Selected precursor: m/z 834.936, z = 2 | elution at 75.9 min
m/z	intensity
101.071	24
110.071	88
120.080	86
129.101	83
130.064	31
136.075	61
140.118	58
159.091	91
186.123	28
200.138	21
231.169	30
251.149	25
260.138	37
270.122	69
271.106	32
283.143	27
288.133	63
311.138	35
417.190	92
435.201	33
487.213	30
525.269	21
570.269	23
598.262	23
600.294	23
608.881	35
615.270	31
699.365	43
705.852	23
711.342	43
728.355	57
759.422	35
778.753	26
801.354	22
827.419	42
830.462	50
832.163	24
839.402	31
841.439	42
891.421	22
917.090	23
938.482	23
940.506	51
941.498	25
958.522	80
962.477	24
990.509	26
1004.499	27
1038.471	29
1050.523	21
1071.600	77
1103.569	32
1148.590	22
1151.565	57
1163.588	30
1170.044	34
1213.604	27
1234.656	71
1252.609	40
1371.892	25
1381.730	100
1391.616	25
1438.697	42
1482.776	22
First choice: WTFYLQADDGKIVI - 0.99
Molecular formula: C80H117N17O22; Monoisotopic mass: 1667.8559 Da; Matched intensity: 53%; Backbone bonds with an ion: 8 of 13; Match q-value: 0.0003; Measured neutral mass: 1667.857 Da
Explained peaks: y12+ 1381.730, b3-H2O+ 417.190, W immonium 159.091, F immonium 120.080, y9+ 958.522, y10+ 1071.600, y11+ 1234.656, b2-H2O+ 270.122, b2+ 288.133, Y immonium 136.075, y9-H2O+ 940.506, y8+ 830.462, b5+ 711.342, b12+ 1438.697, a2+ 260.138, internal-FY 311.138, y7+ 759.422, b3+ 435.201, b6+ 839.402, y2+ 231.169, internal-GK 186.123, internal-FY-CO 283.143, y9-NH3+ 941.498, Q immonium 101.071, a4+ 570.269, b4+ 598.262, y13+ 1482.776, internal-TFYL 525.269

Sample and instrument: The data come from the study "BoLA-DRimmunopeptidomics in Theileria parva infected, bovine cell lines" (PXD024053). The sample was prepared from Bos taurus. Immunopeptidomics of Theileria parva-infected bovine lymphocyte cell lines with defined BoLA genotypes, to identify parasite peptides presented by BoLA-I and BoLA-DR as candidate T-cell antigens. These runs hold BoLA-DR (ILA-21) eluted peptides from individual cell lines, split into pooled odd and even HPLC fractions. Protease treatment was omitted before the peptides were measured.